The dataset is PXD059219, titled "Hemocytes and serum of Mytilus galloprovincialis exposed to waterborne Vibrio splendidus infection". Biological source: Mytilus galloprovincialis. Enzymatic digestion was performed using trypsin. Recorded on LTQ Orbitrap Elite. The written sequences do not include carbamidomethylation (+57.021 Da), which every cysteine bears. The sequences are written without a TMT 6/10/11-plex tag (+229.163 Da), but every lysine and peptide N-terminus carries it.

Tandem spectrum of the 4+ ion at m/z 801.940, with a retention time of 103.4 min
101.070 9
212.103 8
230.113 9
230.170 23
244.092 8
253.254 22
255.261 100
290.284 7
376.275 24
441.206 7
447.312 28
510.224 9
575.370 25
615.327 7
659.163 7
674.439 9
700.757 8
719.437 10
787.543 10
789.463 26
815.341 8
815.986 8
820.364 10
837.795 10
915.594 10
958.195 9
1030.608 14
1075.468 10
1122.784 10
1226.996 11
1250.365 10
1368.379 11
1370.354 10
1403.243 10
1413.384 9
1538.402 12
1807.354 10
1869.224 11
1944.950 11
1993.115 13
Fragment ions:
- 376.275: y1
- 447.312: y2
- 575.370: y3
- 674.439: y4
- 789.463: y5
- 1030.608: y7
- 787.543: b3
- 915.594: b4
- 101.070: immonium Q
- 230.170: tag ion
Suggested sequence: KSIQTENDLDNTQTQLQDVQAK, highly likely
Mods: only the fixed ones; Molecular formula: C127[13C]12H233N34[15N]3O48; Cleavages seen: 8 of 21; Observed mass: 3203.731 Da